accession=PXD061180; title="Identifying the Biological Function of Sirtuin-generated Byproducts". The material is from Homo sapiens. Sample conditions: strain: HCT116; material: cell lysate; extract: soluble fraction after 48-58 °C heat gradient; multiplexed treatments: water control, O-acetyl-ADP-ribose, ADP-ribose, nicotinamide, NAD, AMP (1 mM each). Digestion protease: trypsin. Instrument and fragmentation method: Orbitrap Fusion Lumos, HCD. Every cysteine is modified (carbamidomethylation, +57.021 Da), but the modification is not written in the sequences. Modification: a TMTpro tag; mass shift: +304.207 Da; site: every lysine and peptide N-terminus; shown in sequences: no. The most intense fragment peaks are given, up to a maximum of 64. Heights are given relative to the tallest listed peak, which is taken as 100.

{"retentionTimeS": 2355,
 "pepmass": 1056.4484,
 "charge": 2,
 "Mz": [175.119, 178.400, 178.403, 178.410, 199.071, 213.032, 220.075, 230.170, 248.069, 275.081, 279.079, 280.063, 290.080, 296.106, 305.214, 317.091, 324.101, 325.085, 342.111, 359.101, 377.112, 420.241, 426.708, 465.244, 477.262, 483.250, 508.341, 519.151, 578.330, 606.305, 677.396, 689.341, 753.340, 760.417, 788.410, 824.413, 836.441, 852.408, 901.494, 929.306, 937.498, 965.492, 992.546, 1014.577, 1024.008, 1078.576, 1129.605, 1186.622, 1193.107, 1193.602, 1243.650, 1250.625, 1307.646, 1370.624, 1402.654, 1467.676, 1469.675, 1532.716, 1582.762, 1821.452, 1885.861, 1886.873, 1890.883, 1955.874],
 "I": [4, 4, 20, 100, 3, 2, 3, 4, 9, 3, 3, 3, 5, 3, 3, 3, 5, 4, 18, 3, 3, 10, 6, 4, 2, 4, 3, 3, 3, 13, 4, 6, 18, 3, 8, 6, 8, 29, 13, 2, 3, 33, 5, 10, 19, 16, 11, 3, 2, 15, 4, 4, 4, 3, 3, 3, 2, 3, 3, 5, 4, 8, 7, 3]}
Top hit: DGEM[+15.9949]VLLDGGCESSCY [99%]
Chemical formula: C79[13C]7H135N19[15N]2O34S3
Calculated mass: 2110.8818 Da
Error: +0.2 ppm
Intensity explained: 47%
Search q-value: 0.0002
Protein match: Xaa-Pro aminopeptidase 3 (XPNPEP3, Q9NQH7)
Protein positions: 324-339
Neutral mass: 2110.882 Da
Fragment assignments:
b6: 965.492
b5: 852.408
y2: 342.111
b4: 753.340
b7: 1078.576
b8: 1193.602
b6-CH4SO: 901.494
b3: 606.305
b8-CH4SO: 1129.605
b1: 420.241
b7-CH4SO: 1014.577
b5-CH4SO: 788.410
a5: 824.413
b4-CH4SO: 689.341
y2-H2O: 324.101
b10: 1307.646
b10-CH4SO: 1243.650
b9: 1250.625
whole tag: 305.214
b9-CH4SO: 1186.622
a6: 937.498
b12-CH4SO: 1532.716
int. CES: 377.112
int. GGC: 275.081
int. CES-H2O: 359.101
b11: 1467.676
b2: 477.262